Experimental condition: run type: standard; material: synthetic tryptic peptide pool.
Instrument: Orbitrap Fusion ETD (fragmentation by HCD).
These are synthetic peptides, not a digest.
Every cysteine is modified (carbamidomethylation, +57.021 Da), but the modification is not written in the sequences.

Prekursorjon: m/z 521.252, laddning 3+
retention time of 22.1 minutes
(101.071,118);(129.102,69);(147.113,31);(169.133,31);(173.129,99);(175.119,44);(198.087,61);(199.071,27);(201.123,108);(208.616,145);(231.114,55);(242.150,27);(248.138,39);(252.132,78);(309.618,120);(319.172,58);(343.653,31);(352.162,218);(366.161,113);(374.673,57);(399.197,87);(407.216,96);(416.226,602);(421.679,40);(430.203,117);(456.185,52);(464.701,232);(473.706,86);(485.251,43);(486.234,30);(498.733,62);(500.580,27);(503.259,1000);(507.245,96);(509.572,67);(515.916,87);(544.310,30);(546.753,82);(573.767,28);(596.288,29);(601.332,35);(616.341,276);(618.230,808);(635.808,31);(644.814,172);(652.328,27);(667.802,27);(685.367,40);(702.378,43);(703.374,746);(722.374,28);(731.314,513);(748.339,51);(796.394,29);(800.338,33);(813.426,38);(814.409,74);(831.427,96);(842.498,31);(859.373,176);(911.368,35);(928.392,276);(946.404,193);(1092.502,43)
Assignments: y1 +R (175.119), y3 +GS (319.172), y4 +P (416.226), y4²⁺ (208.616), y5 +S (503.259), y5²⁺ (252.132), y6 +I (616.341), y7 +S (703.374), y8 +Q (831.427), b5 (618.230), b5²⁺ (309.618), b6 +L (731.314), b6²⁺ (366.161), b7 +Q (859.373), b8 +S (946.404), b8²⁺ (473.706), b10²⁺ +IS (573.767), y4-NH3 (399.197), y5-H2O (485.251), y5-NH3 (486.234), y7-H2O (685.367), y8-H2O (813.426), y8-NH3 (814.409), y8-H2O²⁺ (407.216), b7-NH3²⁺ (421.679), b8-H2O (928.392), b8-H2O²⁺ (464.701), SI-CO internal (173.129), SI internal (201.123), LQ internal (242.150), imm. Q (101.071)
First choice: CRGEDLQSISPGSR
Posterior probability: 99%
Lower-ranked matches: n/a
Mods: only the fixed ones | Bonds covered: 8 of 13 | Order not shown by the fragments: C1-D5, G12-S13
Probably co-isolated: QFPVTCETGPGKDK (3+, m/z 521.92): y1 (147.113), y5 (544.310), y6 (601.332), y7 (702.378), y10 (1092.502)